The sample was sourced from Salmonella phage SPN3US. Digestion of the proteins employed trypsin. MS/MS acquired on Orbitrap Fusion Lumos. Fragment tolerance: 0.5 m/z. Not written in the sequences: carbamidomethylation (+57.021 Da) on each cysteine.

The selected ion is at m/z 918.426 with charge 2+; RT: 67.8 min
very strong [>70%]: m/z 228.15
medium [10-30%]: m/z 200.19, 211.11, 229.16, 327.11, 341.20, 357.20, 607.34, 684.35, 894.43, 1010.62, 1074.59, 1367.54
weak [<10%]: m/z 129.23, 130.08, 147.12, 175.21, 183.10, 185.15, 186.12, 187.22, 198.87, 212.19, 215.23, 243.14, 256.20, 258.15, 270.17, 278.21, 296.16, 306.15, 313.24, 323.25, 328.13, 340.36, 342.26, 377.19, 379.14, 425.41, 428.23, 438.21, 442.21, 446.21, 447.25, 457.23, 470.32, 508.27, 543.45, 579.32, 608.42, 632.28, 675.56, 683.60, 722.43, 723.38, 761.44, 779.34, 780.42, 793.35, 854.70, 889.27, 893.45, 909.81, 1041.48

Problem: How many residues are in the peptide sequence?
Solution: Its length is 16 residues.

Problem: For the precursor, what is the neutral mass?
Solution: A neutral mass of 1834.837 Da follows from (m/z − 1.00728) × 2.

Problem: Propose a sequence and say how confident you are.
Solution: LNIEPNDFNGDVETMK (prob. 99%)

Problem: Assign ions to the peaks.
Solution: 129.23 y1-H2O, 147.12 y1, 200.19 a2, 211.11 b2-NH3, 228.15 b2, 278.21 y2, 313.24 a3, 323.25 b3-H2O, 341.20 b3, 379.14 y3, 442.21 a4, 447.25 y8^2, 470.32 b4, 508.27 y4, 607.34 y5, 608.42 y5+i, 722.43 y6, 761.44 y7-H2O, 779.34 y7 or b7-NH3, 893.45 y8

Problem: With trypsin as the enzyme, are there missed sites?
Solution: No.

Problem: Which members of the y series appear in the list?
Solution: y1, y2, y3, y4, y5, y6 and y8.